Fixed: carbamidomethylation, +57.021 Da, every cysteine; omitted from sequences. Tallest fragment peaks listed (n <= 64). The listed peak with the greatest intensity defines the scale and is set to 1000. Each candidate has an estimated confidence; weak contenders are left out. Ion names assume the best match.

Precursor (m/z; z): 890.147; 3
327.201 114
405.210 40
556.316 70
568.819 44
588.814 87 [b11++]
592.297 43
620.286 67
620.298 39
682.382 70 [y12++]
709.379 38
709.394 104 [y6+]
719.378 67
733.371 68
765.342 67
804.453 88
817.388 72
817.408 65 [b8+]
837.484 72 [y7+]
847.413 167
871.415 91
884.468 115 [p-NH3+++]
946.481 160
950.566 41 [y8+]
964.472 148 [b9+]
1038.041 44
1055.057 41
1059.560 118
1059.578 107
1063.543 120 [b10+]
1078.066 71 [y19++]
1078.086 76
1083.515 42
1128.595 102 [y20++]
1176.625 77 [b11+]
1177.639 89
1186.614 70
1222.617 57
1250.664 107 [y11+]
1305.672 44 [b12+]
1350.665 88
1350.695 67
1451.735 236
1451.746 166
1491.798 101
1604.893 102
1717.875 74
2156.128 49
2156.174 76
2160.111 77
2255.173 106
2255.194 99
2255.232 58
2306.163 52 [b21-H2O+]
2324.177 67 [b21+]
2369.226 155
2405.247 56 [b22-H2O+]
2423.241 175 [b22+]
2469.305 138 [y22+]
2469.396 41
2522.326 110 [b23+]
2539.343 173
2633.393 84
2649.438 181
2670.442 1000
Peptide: KAVNTSTDFVIQ[Deamidated]LDNAIKNSYVVK
Posterior probability: 60%
Other possibilities: KAVNTSTDFVIQLDNAIKNSYVVK with an M+1 precursor 35%
The 1 Da shift has two readings: isotope or deamidation.
Precursor neutral mass: 2667.419 Da

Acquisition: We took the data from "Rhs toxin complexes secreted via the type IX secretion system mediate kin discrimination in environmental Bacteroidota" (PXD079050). Source species: Chryseobacterium nematophagum. Recorded for this sample: material: culture supernatant (secreted proteins); genotype: wild type; time: overnight culture; extract: TCA precipitation. Proteins were digested with trypsin. Run on timsTOF HT.